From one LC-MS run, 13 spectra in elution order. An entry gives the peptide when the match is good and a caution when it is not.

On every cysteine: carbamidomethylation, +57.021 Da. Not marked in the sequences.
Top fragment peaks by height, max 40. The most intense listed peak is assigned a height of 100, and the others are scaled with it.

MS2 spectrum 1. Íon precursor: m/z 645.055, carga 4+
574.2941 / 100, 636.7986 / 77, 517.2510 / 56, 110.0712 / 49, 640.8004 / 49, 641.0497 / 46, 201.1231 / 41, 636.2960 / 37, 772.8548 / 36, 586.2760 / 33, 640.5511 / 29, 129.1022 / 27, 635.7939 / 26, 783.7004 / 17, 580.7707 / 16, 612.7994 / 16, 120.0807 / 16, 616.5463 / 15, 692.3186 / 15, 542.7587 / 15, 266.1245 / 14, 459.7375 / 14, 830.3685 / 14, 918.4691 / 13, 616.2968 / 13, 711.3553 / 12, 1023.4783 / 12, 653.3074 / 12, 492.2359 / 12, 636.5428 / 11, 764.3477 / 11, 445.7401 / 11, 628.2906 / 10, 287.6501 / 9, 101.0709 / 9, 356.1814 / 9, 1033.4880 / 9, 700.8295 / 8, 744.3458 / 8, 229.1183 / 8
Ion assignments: [(574.2941, "y5+"), (287.6501, "y5++"), (711.3553, "y6+ +H"), (356.1814, "y6++"), (492.2359, "y9++ +GNT"), (542.7587, "y10++ +T"), (586.2760, "y11++ +S"), (636.7986, "y12++ +T"), (700.8295, "y13++ +Q"), (744.3458, "y14++ +S"), (772.8548, "y15++ +G"), (830.3685, "y16++ +N[+0.9840]"), (783.7004, "y21+++"), (616.2968, "y22++++ +I"), (229.1183, "b2+ +DI"), (918.4691, "b7+"), (459.7375, "b7++"), (1033.4880, "b8+ +N[+0.9840]"), (517.2510, "b8++"), (653.3074, "b11++ +GSQ"), (628.2906, "y12-NH3++"), (692.3186, "y13-NH3++"), (764.3477, "y15-NH3++"), (201.1231, "a2+"), (640.5511, "precursor-H2O++++"), (640.8004, "precursor-NH3++++"), (101.0709, "imm(Q)"), (110.0712, "imm(H)"), (120.0807, "imm(F)"), (616.5463, "y22++++ iso1"), (641.0497, "precursor-NH3++++ iso1")]
Interpretation: DIKREEFN[+0.9840]GSQTSTGNTHPSNTR
Estimated probability: 99%
Other possibilities: none

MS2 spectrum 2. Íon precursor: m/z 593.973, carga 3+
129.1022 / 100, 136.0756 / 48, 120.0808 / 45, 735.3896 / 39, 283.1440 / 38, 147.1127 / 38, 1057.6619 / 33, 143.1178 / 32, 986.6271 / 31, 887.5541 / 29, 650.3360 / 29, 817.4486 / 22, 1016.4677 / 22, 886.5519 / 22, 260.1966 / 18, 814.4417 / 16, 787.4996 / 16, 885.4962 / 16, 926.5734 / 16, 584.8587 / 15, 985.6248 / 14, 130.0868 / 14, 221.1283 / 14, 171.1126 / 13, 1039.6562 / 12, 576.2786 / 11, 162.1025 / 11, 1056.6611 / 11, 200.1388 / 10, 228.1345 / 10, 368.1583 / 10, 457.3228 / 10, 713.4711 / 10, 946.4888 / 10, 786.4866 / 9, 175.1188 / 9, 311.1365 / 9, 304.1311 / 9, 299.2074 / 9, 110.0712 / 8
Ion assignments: [(147.1127, "y1+ +K"), (817.4486, "y8+"), (650.3360, "y14++"), (735.3896, "y16++ +GL"), (311.1365, "b2+ +FY"), (368.1583, "b3+ +G"), (129.1022, "y1-H2O+"), (130.0868, "y1-NH3+"), (283.1440, "a2+"), (228.1345, "GLG internal"), (120.0808, "imm(F)"), (136.0756, "imm(Y)")]
Interpretation: FYGLGAD[-18.0106]GTVGANKNSVK
Estimated probability: 20%
Other possibilities: FYGLGADGT[-18.0106]VGANKNSVK 15%
Positional isomers that this scan does not fully resolve.

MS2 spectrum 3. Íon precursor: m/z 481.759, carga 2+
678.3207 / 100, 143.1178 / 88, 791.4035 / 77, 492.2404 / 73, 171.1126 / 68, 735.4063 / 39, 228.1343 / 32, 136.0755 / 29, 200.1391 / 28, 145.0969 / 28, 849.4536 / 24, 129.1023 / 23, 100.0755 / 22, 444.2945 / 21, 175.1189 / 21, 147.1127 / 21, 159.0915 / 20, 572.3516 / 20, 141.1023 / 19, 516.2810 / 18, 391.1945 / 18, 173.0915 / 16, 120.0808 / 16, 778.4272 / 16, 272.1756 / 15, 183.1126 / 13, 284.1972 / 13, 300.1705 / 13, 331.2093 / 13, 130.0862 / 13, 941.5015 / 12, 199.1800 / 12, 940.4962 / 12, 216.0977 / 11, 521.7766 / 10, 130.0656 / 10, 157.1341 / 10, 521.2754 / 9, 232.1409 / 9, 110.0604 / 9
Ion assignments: [(175.1189, "y1+ +R"), (391.1945, "y3+ +SE"), (492.2404, "y4+ +T"), (678.3207, "y5+ +W"), (791.4035, "y6+ +L"), (171.1126, "b2+ +AV"), (284.1972, "b3+ +L"), (143.1178, "a2+"), (272.1756, "LW-CO internal"), (300.1705, "LW internal"), (159.0915, "imm(W)")]
Interpretation: AVLWTSER at M+1
Estimated probability: 99%
Other possibilities: none

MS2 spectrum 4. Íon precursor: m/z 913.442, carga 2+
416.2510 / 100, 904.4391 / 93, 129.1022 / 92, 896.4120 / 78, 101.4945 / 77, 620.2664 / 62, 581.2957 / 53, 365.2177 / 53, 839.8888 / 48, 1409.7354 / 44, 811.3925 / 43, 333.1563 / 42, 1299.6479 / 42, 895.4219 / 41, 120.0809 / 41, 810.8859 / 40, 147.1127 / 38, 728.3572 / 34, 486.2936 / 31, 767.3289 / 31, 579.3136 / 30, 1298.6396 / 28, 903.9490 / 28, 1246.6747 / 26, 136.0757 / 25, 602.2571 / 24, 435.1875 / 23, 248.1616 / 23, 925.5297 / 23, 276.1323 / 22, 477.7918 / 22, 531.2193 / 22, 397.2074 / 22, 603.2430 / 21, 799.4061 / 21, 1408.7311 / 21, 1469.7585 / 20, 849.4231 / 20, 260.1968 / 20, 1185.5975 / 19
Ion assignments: [(147.1127, "y1+ +K"), (260.1968, "y2+ +L"), (810.8859, "y13++"), (839.8888, "b14++"), (129.1022, "y1-H2O+"), (581.2957, "y9-H2O++"), (120.0809, "imm(F)"), (136.0757, "imm(Y)"), (811.3925, "y13++ iso1")]
Interpretation: FGPQTDDHDYNFKLK at M+1
Estimated probability: 55%
Other possibilities: none

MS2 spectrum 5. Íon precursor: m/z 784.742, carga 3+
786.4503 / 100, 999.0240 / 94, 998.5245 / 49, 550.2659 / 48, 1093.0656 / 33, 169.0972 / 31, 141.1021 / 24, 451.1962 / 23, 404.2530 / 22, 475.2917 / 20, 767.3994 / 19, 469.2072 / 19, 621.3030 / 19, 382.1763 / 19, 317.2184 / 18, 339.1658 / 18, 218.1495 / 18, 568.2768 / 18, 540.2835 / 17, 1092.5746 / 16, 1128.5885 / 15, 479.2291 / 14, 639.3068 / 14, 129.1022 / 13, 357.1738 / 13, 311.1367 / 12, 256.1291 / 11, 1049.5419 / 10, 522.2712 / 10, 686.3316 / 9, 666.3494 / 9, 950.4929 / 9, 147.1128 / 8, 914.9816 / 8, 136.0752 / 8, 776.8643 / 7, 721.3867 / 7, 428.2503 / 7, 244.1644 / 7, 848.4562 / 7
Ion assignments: [(147.1128, "y1+ +K"), (848.4562, "y7+"), (998.5245, "y18++"), (169.0972, "b2+ +PA"), (256.1291, "b3+ +S"), (357.1738, "b4+ +T"), (129.1022, "y1-H2O+"), (339.1658, "b4-H2O+"), (141.1021, "a2+"), (136.0752, "imm(Y)"), (999.0240, "y18++ iso1")]
Interpretation: PASTPATFGRPGHINPLYAQEK
Estimated probability: 60%
Other possibilities: none

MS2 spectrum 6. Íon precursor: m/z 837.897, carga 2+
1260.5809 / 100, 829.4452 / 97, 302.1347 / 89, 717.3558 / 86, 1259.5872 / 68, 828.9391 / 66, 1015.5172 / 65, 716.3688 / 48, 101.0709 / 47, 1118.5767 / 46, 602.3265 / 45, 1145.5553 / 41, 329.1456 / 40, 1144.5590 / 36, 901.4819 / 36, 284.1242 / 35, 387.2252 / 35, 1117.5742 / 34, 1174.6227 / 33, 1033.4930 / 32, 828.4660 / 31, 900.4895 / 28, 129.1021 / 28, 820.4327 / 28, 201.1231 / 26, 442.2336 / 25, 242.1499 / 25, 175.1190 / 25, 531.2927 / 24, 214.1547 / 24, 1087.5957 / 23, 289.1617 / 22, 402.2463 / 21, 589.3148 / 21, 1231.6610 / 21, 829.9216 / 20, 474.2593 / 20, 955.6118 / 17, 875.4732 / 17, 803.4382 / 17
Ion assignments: [(175.1190, "y1+ +R"), (289.1617, "y2+ +N"), (402.2463, "y3+ +I"), (531.2927, "y4+ +E"), (602.3265, "y5+ +A"), (716.3688, "y6+ +N"), (829.4452, "y7+ +I"), (900.4895, "y8+ +A"), (1015.5172, "y9+ +D"), (1144.5590, "y10+ +E"), (1259.5872, "y11+ +D"), (302.1347, "b3+ +VSD"), (442.2336, "y8-NH3++"), (284.1242, "b3-H2O+"), (1145.5553, "y10+ iso1"), (1260.5809, "y11+ iso1")]
Interpretation: VSDIDEDAINAEINR at M+1
Estimated probability: 80%
Other possibilities: none

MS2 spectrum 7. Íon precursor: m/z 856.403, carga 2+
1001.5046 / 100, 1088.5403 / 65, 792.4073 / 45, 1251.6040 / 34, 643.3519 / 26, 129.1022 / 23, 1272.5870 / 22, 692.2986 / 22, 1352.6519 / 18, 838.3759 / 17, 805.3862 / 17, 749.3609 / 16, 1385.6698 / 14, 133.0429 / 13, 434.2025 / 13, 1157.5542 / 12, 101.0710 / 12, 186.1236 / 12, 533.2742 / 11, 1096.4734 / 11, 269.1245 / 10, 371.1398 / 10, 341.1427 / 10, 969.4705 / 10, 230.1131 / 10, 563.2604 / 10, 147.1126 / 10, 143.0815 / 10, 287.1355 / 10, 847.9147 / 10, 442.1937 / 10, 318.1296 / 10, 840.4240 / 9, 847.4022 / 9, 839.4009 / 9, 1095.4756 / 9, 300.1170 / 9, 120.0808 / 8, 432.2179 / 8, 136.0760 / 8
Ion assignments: [(432.2179, "y4+"), (563.2604, "y5+ +M"), (692.2986, "y6+ +E"), (805.3862, "y7+ +I"), (1001.5046, "y9+ +PV"), (1088.5403, "y10+ +S"), (1251.6040, "y11+ +Y"), (1352.6519, "y12+ +T"), (143.0815, "b2+ +AA"), (230.1131, "b3+ +S"), (341.1427, "b4-H2O+"), (442.1937, "b5-H2O+"), (300.1170, "SET-H2O internal"), (318.1296, "SET internal"), (136.0760, "imm(Y)")]
Interpretation: AASETYSPVIEMGEAR at M+1
Estimated probability: 99%
Other possibilities: none

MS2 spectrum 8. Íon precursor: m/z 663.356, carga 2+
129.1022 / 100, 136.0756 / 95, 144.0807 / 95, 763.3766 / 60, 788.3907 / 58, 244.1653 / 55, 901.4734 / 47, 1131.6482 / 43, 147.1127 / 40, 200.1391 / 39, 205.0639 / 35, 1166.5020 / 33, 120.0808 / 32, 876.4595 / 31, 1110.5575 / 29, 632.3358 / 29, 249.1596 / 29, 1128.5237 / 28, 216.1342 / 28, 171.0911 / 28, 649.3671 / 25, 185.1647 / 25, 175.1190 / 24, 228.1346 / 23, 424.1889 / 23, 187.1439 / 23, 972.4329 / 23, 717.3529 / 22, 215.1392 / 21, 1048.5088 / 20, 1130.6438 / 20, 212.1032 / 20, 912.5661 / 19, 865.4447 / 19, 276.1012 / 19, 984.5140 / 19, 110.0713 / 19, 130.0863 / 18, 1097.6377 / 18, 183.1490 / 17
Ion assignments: [(175.1190, "y1+ +R"), (632.3358, "y6+"), (763.3766, "y7+ +M"), (876.4595, "y8+ +I"), (1110.5575, "y10+ +SF"), (215.1392, "b2+ +LT"), (865.4447, "b8+"), (187.1439, "a2+"), (120.0808, "imm(F)")]
Interpretation: LTSFIMATTSPR at M+1
Estimated probability: 99%
Other possibilities: none

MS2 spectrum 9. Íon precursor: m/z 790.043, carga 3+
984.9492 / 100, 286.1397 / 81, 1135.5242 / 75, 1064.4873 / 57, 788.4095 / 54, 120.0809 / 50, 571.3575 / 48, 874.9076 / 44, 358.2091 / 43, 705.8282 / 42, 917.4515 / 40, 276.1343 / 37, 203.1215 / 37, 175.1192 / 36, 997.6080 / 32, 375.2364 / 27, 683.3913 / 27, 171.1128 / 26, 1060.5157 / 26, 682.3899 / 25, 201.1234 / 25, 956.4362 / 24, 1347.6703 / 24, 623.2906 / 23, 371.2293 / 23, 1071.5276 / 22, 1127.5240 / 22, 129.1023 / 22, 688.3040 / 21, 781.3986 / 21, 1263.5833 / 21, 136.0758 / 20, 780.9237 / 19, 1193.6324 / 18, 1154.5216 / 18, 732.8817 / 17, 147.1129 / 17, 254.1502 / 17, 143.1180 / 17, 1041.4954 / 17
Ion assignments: [(175.1192, "y1+ +R"), (1154.5216, "y10+"), (874.9076, "y15++"), (956.4362, "y16++ +Y"), (984.9492, "y17++ +G"), (1041.4954, "y18++ +I"), (1127.5240, "y20++ +GD"), (171.1128, "b2+ +LG"), (286.1397, "b3+ +D"), (143.1180, "a2+"), (120.0809, "imm(F)"), (136.0758, "imm(Y)")]
Interpretation: LGDIGYSIQEHCESNSFGVVR at M+1
Estimated probability: 90%
Other possibilities: none

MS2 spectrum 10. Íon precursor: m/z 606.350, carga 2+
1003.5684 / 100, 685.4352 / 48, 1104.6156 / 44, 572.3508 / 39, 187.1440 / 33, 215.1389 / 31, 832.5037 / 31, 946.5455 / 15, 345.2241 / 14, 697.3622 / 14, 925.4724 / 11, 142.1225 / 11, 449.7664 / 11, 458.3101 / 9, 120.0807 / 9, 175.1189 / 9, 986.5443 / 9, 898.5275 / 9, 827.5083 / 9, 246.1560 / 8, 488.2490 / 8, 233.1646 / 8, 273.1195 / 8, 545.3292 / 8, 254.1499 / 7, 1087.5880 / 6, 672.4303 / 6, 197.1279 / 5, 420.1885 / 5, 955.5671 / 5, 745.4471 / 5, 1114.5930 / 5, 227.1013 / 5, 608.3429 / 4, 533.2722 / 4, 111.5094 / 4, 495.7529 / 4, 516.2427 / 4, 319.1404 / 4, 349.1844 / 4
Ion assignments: none
Interpretation: none found

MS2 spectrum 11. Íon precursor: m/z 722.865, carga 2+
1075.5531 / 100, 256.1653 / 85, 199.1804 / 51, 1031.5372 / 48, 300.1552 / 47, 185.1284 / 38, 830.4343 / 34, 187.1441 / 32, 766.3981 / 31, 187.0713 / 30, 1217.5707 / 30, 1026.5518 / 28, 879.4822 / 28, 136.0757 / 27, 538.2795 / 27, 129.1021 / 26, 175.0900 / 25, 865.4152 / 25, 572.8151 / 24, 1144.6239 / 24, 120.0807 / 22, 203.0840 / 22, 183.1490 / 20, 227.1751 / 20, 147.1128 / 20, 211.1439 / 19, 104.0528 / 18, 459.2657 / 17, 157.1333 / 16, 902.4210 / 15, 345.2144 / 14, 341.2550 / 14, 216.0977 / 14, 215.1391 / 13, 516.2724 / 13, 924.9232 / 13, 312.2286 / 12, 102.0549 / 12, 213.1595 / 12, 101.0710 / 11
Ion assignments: [(147.1128, "y1+ +K"), (129.1021, "y1-H2O+"), (120.0807, "imm(F)"), (136.0757, "imm(Y)")]
Interpretation: YSLFNN[+0.9840]GPIFSGK
Estimated probability: 20%
Other possibilities: YSLFNNGPIFSGK at M+1 20%; KVDMSSFENFIK 15%

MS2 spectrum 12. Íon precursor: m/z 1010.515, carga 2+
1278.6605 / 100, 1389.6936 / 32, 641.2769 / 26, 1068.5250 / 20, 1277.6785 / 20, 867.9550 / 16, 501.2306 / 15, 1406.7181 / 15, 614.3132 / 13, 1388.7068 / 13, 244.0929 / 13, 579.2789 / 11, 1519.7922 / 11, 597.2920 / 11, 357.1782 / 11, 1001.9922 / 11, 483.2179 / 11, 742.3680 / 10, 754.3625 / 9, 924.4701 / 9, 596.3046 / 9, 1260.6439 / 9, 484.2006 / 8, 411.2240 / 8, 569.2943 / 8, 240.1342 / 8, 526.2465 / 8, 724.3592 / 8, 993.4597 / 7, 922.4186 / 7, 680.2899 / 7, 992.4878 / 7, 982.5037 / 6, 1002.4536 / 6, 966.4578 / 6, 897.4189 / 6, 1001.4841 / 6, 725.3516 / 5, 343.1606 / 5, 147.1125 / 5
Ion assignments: [(147.1125, "y1+ +K"), (411.2240, "y3+ +TY"), (526.2465, "y4+ +D"), (641.2769, "y5+ +N[+0.9840]"), (754.3625, "y6+ +I"), (924.4701, "y8+ +GL"), (1068.5250, "y10+ +GS"), (1278.6605, "y12+ +PL"), (1406.7181, "y13+ +Q"), (1519.7922, "y14+ +I"), (501.2306, "b5+"), (614.3132, "b6+ +I"), (742.3680, "b7+ +Q"), (1260.6439, "y12-H2O+"), (1388.7068, "y13-H2O+"), (1389.6936, "y13-NH3+"), (240.1342, "b3-H2O+"), (483.2179, "b5-H2O+"), (484.2006, "b5-NH3+"), (596.3046, "b6-H2O+"), (597.2920, "b6-NH3+"), (724.3592, "b7-H2O+"), (725.3516, "b7-NH3+"), (1001.9922, "precursor-NH3++"), (244.0929, "NE internal"), (343.1606, "VNE internal"), (357.1782, "NEI internal")]
Interpretation: GTVNEIQPLGSGLIN[+0.9840]DTYK
Estimated probability: 99%
Other possibilities: none

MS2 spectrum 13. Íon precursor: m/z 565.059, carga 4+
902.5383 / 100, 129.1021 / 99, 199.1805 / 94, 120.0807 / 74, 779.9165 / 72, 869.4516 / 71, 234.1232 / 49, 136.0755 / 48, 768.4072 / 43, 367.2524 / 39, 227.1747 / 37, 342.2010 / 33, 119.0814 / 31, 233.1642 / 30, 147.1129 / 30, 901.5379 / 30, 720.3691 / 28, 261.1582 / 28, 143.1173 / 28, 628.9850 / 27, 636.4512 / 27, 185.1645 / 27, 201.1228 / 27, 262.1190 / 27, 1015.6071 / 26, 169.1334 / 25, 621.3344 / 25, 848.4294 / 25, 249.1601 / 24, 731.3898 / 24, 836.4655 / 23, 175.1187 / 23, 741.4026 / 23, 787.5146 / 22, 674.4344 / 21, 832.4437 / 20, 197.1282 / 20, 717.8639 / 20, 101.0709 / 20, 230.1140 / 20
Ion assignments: [(175.1187, "y1+ +R"), (832.4437, "y7+"), (731.3898, "y13++"), (779.9165, "y14++ +P"), (836.4655, "y15++ +L"), (230.1140, "b2+ +TQ"), (869.4516, "b16-H2O++"), (101.0709, "imm(Q)"), (120.0807, "imm(F)")]
Interpretation: TQDIKLPSFD[-18.0106]GLKSENIITR
Estimated probability: 25%
Other possibilities: TQDIKLPS[-18.0106]FDGLKSENIITR 10%
Positional isomers that this scan does not fully resolve.

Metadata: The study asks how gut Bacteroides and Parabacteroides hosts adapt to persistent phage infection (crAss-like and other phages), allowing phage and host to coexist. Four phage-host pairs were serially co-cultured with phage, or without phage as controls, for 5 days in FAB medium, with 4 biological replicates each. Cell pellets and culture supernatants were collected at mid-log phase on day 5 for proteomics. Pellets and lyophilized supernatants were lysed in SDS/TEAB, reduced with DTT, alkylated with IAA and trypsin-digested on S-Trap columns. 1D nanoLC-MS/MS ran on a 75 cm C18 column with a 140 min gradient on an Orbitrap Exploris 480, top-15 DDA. Enzyme: trypsin. These are HCD spectra acquired on Orbitrap Exploris 480.